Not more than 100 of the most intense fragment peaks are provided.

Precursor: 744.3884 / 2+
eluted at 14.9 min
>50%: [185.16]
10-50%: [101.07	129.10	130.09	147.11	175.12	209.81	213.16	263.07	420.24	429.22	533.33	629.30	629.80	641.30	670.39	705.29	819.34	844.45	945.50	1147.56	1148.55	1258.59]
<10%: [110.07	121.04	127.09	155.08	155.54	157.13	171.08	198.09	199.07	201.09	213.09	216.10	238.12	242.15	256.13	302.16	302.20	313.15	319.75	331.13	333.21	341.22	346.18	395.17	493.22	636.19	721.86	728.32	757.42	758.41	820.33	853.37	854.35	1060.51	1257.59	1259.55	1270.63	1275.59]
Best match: VIQSDTSSHLSSVK
Probability: 99%
Other contenders: nothing close
Mods: none; Share of listed intensity explained: 57%; Backbone bonds with an ion: 11 of 13; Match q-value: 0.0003; Measured neutral mass: 1486.762 Da
Labelled peaks: 147.11 -> y(1), 333.21 -> y(3), 420.24 -> y(4), 533.33 -> y(5), 670.39 -> y(6), 757.42 -> y(7), 844.45 -> y(8), 945.50 -> y(9), 1060.51 -> y(10), 1147.56 -> y(11), 213.16 -> b(2), 341.22 -> b(3), 129.10 -> y(1)-H2O, 130.09 -> y(1)-NH3, 1257.59 -> y(12)-H2O, 1258.59 -> y(12)-NH3, 629.30 -> y(12)-H2O^2, 629.80 -> y(12)-NH3^2, 185.16 -> a(2), 198.09 -> QS-H2O internal, 216.10 -> QS internal, 242.15 -> IQ internal, 101.07 -> imm(Q), 110.07 -> imm(H)

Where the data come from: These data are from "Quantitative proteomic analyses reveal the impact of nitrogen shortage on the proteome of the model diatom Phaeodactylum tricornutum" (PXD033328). The specimen is from Phaeodactylum tricornutum. 20 µg protein stacked in NuPAGE gel, in-gel trypsin digestion, tip-based strong cation exchange into 4 fractions, C18 desalting; nanoLC (Reprosil C18, 140 min gradient) on Q Exactive HF, data-dependent MS/MS. Sample conditions: strain: Pt1 CCMP2561; material: cells; time: 7 days. Peptides were generated by digestion with trypsin. Fragmentation was carried out by HCD, with Q Exactive HF as the instrument.